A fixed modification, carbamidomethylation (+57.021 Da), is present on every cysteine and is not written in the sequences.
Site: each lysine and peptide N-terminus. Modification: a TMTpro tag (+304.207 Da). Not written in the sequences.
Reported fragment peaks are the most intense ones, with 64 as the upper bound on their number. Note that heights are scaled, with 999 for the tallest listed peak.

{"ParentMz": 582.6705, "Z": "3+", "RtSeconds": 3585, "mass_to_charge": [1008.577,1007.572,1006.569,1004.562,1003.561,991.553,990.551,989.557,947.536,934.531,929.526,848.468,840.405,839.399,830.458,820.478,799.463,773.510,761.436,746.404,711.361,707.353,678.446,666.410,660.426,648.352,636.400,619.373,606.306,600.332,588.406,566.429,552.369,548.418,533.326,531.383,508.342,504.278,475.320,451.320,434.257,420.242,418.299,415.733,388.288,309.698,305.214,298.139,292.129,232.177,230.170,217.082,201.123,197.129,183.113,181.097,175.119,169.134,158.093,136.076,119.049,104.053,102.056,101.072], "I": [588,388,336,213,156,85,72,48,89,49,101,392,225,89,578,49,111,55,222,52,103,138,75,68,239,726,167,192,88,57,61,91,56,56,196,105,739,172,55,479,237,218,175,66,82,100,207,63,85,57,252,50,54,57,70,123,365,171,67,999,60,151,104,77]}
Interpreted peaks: [(451.320, "y1 +K"), (508.342, "y2 +G"), (636.400, "y3 +Q"), (799.463, "y4 +Y"), (434.257, "b1 +E"), (533.326, "b2 +V"), (648.352, "b3 +D"), (761.436, "b4 +L"), (848.468, "b5 +S"), (947.536, "b6 +V"), (619.373, "y3-17"), (830.458, "b5-18"), (929.526, "b6-18"), (820.478, "a5"), (183.113, "int(LS-18)"), (201.123, "int(LS)"), (292.129, "int(YQ)"), (101.072, "Q immonium"), (102.056, "E immonium"), (136.076, "Y immonium"), (305.214, "whole tag")]
Proposed peptide: EVDLSVYQGK (confidence 0.99)
Mods: only the fixed ones
Formula: C66[13C]14H130N14[15N]4O24
Calculated mass: 1744.9856 Da
Precursor error: +2.3 ppm
Bond coverage: 9 of 9
Neutral mass: 1744.990 Da

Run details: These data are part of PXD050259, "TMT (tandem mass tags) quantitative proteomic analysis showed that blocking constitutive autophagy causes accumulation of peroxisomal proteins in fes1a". Sample from Arabidopsis thaliana. The sample: material: seedlings; medium: MS solid medium. The digesting enzyme was trypsin. For these measurements the instrument was Q Exactive HF and fragmentation was done by HCD.